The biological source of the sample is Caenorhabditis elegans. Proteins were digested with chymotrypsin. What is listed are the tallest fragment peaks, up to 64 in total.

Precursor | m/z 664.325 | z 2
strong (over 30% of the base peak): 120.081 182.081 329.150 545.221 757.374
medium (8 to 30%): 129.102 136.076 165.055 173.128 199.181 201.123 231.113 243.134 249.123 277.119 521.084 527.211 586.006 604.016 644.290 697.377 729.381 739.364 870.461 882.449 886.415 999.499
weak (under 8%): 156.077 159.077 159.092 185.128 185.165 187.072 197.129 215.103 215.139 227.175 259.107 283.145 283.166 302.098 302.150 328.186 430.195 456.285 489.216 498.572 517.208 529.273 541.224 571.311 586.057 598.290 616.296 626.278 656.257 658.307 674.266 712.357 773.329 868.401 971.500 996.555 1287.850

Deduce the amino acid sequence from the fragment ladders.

Precursor m/z 664.325 at 2+ works out to 1326.635 Da neutral mass.

Here is the b series, read from the N-terminus and starting from a proton (1.007):
b ion 187.072: +186.065 = a mass that would fit W, or A + D, or E + G
b ion 302.098: +115.026 = D
b ion 430.195: +128.097 = K
b ion 545.221: +115.026 = D
b ion 644.290: +99.069 = V
b ion 757.374: +113.084 = L/I
b ion 870.461: +113.087 = L/I
b ion 999.499: +129.038 = E
Last b ion to whole peptide (MH+, less water): 310.13 = a mass that would fit F + Y

Together the steps give <186.065>DKDVLLE<310.13>, with each open stretch written as its mass. Mass does not tell L from I, so L stands for either.

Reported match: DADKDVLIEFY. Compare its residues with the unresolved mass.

186.065 Da is DA, whose residues add up to 186.064.
310.13 Da is FY, whose residues add up to 310.132.
The whole peptide comes to 1326.634 Da, against 1326.635 measured.

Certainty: very strong, 99%
Identified fragments: 182.08: y1 +Y | 329.15: y2 +F | 187.07: b2 +DA | 302.10: b3 +D | 430.20: b4 +K | 545.22: b5 +D | 644.29: b6 +V | 757.37: b7 +L | 870.46: b8 +I | 999.50: b9 +E | 527.21: b5-18 | 626.28: b6-18 | 739.36: b7-18 | 159.08: a2 | 616.30: a6 | 729.38: a7 | 971.50: a9 | 199.18: int. LI-28 | 215.10: int. DV | 215.14: int. IE-28 | 227.18: int. LI | 243.13: int. IE | 249.12: int. EF-28 | 259.11: int. EF-18 | 277.12: int. EF | 328.19: int. DVL | 456.29: int. KDVL | 120.08: immonium F | 136.08: immonium Y